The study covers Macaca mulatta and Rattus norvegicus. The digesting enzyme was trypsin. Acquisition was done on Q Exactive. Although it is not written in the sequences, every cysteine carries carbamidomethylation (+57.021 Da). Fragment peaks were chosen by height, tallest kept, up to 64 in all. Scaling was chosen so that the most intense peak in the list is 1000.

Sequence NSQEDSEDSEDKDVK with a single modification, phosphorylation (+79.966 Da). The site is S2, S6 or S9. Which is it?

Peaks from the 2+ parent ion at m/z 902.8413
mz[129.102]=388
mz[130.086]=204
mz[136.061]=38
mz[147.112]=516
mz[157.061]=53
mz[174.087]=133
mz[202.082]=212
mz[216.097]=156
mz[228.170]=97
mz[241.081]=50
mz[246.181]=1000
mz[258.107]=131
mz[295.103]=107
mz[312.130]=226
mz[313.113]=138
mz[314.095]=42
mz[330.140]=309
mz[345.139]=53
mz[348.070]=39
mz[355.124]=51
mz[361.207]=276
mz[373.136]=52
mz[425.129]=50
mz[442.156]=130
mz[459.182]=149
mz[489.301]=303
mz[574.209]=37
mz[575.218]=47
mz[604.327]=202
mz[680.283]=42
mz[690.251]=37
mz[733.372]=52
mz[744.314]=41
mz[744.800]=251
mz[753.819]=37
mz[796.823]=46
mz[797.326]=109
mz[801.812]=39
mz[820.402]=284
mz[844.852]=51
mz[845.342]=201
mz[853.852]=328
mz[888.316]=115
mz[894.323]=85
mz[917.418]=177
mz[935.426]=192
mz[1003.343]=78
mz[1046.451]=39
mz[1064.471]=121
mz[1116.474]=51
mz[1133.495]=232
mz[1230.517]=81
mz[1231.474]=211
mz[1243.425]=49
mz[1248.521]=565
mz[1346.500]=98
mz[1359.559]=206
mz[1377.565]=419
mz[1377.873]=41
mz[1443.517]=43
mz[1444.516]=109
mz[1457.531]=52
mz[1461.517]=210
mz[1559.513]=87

The assignment to S6 agrees with y7 at 820.402, y8 at 935.426 and y9 at 1064.471, while the assignment to S9 does not. The observation of b2 at 202.082, b3 at 330.140 and y10 at 1231.474 is consistent with S6 and inconsistent with S2. Modified at S6: NSQEDS[+79.9663]EDSEDKDVK.

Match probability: 0.99
Peaks accounted for: [(147.112, "y1"), (246.181, "y2"), (361.207, "y3"), (489.301, "y4"), (604.327, "y5"), (733.372, "y6"), (820.402, "y7"), (935.426, "y8"), (1064.471, "y9"), (1231.474, "y10"), (1346.500, "y11"), (202.082, "b2"), (330.140, "b3"), (459.182, "b4"), (574.209, "b5"), (129.102, "y1-H2O"), (130.086, "y1-NH3"), (228.170, "y2-H2O"), (917.418, "y8-H2O"), (1046.451, "y9-H2O"), (1133.495, "y10-H3PO4"), (1248.521, "y11-H3PO4"), (1377.565, "y12-H3PO4"), (1457.531, "y12-H2O"), (796.823, "y14-H3PO4²⁺"), (312.130, "b3-H2O"), (313.113, "b3-NH3"), (442.156, "b4-NH3"), (1461.517, "b13-H3PO4"), (174.087, "a2"), (853.852, "parent-H3PO4²⁺"), (894.323, "parent-NH3²⁺"), (216.097, "internal SQ"), (258.107, "internal QE"), (345.139, "internal SQE"), (355.124, "internal QED-H2O"), (373.136, "internal QED")]